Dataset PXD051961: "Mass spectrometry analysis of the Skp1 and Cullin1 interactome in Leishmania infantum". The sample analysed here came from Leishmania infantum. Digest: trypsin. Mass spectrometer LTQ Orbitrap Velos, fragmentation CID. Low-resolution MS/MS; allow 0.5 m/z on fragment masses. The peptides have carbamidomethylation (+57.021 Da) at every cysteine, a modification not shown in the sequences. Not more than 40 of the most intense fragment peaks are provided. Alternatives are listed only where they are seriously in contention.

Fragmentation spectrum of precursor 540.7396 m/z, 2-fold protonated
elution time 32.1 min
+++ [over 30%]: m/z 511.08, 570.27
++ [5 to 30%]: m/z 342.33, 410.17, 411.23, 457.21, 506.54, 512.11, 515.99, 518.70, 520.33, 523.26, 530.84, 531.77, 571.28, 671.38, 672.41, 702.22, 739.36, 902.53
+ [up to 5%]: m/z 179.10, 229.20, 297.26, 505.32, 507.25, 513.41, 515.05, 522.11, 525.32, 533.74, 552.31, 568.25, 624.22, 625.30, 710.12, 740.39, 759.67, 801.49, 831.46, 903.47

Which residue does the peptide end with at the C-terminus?
Cysteine (C).

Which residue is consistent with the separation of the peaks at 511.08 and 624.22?
Taking the difference yields 113.14, in agreement with leucine or isoleucine (L/I), residue mass 113.08.

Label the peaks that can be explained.
179.10 = y1, 229.20 = b2, 342.33 = b3, 410.17 = y3, 411.23 = y3 iso1, 457.21 = b4, 511.08 = y4, 512.11 = y4 iso1, 531.77 = precursor-H2O²⁺, 552.31 = b5-H2O, 570.27 = b5, 571.28 = b5 iso1, 624.22 = y5, 671.38 = b6, 672.41 = b6 iso1, 739.36 = y6, 740.39 = y6 iso1, 831.46 = b7, 902.53 = b8, 903.47 = b8 iso1

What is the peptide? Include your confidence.
#1 DLLDLTCAC (0.99)